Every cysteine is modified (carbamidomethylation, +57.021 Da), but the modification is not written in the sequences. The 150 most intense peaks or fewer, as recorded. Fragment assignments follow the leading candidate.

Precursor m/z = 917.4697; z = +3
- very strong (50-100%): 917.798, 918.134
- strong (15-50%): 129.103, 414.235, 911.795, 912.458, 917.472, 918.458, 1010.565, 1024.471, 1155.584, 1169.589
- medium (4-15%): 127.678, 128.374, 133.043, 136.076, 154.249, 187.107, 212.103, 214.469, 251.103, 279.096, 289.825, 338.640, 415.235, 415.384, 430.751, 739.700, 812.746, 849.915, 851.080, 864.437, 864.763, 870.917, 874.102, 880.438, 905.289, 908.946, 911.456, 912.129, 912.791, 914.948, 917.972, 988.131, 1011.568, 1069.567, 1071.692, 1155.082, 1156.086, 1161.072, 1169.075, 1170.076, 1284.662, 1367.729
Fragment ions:
414.24 → y4
1010.57 → y9
1367.73 → y12 +DNK
279.10 → b2 +DY
1024.47 → b8
870.92 → b14²⁺
1169.08 → b19²⁺
251.10 → a2
911.46 → precursor-H2O³⁺
911.80 → precursor-NH3³⁺
133.04 → Imm-C(cam)
136.08 → Imm-Y
415.24 → y4+i
912.13 → precursor-NH3³⁺+i
912.46 → precursor-NH3³⁺+2i
912.79 → precursor-NH3³⁺+3i
1011.57 → y9+i
Rank 1: DYCVARMKPYVDNKTERPIPNAL (low)

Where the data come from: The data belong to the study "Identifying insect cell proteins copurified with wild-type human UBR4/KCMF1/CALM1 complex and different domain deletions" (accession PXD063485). In terms of species, the sample is from Trichoplusia ni. Experimental condition: strain: High Five cells; material: purified recombinant human UBR4/KCMF1/CALM1 complex with copurified insect proteins; extract: HisTrap affinity and size-exclusion purification. Proteolysis: Asp-N. MS2 spectra: HCD, acquired on Orbitrap Exploris 480.